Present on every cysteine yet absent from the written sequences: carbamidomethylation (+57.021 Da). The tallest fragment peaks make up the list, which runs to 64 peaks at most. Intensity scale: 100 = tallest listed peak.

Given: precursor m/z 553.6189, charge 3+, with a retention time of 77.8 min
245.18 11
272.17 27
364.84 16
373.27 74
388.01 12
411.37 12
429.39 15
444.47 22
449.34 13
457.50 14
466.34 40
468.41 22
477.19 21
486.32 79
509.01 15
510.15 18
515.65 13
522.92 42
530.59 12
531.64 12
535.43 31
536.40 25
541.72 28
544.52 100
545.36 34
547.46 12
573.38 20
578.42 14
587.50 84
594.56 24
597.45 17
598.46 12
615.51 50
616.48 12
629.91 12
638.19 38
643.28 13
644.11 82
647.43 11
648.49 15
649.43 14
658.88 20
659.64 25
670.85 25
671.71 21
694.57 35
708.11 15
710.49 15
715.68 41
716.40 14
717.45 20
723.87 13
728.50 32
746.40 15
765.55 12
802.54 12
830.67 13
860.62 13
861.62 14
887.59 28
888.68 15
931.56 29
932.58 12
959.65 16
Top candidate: unassigned

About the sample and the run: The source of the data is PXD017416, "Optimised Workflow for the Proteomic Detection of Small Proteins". The sample comes from Bacillus subtilis subsp. subtilis str. 168. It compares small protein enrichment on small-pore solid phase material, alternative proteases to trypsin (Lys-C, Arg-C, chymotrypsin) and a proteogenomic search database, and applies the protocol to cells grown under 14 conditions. Recorded for this sample: strain: 168 trp+; material: cells; extract: trypsin digest; method: LTQ Orbitrap Elite, CID. Digest: trypsin. Precursors were fragmented using CID. Fragment tolerance: 0.5 m/z.